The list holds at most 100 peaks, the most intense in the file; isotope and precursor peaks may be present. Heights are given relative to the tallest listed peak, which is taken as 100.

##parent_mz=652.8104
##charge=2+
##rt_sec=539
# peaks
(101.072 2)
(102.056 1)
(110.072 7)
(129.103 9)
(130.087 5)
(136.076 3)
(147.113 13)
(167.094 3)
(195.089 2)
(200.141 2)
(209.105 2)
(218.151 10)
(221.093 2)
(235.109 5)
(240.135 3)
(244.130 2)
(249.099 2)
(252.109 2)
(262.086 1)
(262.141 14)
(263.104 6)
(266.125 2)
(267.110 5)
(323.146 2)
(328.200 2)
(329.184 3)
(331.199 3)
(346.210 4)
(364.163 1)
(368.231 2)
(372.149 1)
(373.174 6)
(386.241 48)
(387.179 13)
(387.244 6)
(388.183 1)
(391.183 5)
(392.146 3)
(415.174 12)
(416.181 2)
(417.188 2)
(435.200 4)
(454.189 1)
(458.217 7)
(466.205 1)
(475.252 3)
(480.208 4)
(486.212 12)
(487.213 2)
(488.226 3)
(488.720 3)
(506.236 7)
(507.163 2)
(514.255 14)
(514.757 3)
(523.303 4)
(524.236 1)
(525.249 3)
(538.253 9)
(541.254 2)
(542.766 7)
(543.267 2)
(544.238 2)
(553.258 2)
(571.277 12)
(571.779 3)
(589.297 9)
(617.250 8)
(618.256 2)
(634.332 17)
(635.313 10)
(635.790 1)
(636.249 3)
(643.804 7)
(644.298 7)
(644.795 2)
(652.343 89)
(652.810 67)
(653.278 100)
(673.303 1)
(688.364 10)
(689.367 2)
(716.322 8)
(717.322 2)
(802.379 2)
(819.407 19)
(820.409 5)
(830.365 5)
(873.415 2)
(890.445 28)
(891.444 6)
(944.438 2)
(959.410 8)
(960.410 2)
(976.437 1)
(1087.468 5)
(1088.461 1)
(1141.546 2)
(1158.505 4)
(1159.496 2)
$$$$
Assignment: YGGHAMVNEQAK (confidence 0.99)
Monoisotopic mass: 1303.5979 Da
Precursor error: +6.4 ppm
Bonds covered: 11 of 11
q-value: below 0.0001
Taxon: Methanococcus maripaludis
Assignments: 101.072 is Imm-Q | 102.056 is Imm-E | 110.072 is Imm-H | 129.103 is y1-H2O | 130.087 is y1-NH3 | 136.076 is Imm-Y | 147.113 is y1 | 167.094 is int. GH-CO | 195.089 is int. GH | 200.141 is y2-H2O | 209.105 is int. HA | 218.151 is y2 | 221.093 is b2 | 252.109 is int. GGH | 266.125 is int. GHA | 323.146 is int. GGHA | 328.200 is y3-H2O | 329.184 is y3-NH3 | 346.210 is y3 | 387.179 is a4 | 388.183 is a4 iso1 | 415.174 is b4 | 416.181 is b4 iso1 | 458.217 is a5 | 475.252 is y4 | 480.208 is b9++ | 486.212 is b5 | 487.213 is b5 iso1 | 514.255 is y9++ | 514.757 is y9++ iso1 | 542.766 is y10++ | 543.267 is y10++ iso1 | 544.238 is b10++ | 571.277 is y11++ | 571.779 is y11++ iso1 | 589.297 is y5 | 617.250 is b6 | 618.256 is b6 iso1 | 643.804 is parent-H2O++ | 644.298 is parent-NH3++ | 644.795 is parent-NH3++ iso1 | 652.810 is parent++ | 688.364 is y6 | 689.367 is y6 iso1 | 716.322 is b7 | 717.322 is b7 iso1 | 802.379 is y7-NH3 | 819.407 is y7 | 820.409 is y7 iso1 | 830.365 is b8 | 873.415 is y8-NH3 | 890.445 is y8 | 891.444 is y8 iso1 | 959.410 is b9 | 960.410 is b9 iso1 | 1087.468 is b10 | 1141.546 is y11 | 1158.505 is b11

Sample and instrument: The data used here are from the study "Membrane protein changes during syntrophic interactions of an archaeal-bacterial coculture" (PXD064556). Species listed for the study: Nitratidesulfovibrio vulgaris str. Hildenborough and Methanococcus maripaludis S2. The sample: material: whole cells; medium: CCMA medium, anaerobic, 37 °C; time: stationary phase. The peptides result from digestion with trypsin. The fragmentation method was HCD, and the measurements were made on Orbitrap Exploris 480.